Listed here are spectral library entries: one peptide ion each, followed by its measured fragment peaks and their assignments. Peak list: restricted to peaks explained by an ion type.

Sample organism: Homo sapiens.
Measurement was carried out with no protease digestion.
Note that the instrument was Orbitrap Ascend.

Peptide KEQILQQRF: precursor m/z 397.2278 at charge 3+
120.0808 257 F immonium
240.1349 101 b2-H2O
242.1507 53 internal-QI
257.1239 75 internal-QQ
258.1452 73 b2
305.1609 96 y2-NH3
322.1871 103 y2
368.1939 140 b3-H2O
369.1765 93 b3-NH3
371.1905 57 internal-EQI
386.2049 154 b3
450.2459 295 y3
471.2943 129 a4
481.2766 156 b4-H2O
482.2604 79 b4-NH3
499.2882 449 b4
561.2778 396 y4-NH3
578.3052 999 y4
612.3741 139 b5
691.3888 117 y5
Assignment confidence: 99%

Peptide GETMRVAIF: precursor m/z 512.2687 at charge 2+
120.0809 708 F immonium
166.0864 451 y1
503.7538 165 precursor-NH3^2
717.3724 158 a7
736.4169 154 y6
745.3670 999 b7
830.4545 461 a8
837.4662 515 y7
858.4508 900 b8
Assignment confidence: 98%

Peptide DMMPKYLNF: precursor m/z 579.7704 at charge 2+
120.0808 475 F immonium
136.0758 526 Y immonium
166.0867 157 y1
219.0800 714 a2
280.1295 51 y2
389.2190 90 internal-PKY
502.3033 128 internal-PKYL
556.2736 50 y4
616.3468 88 internal-PKYLN
764.4014 104 y6-NH3
781.4251 999 y6
895.4395 61 y7-NH3
912.4661 167 y7
993.4508 56 b8
Assignment confidence: 98%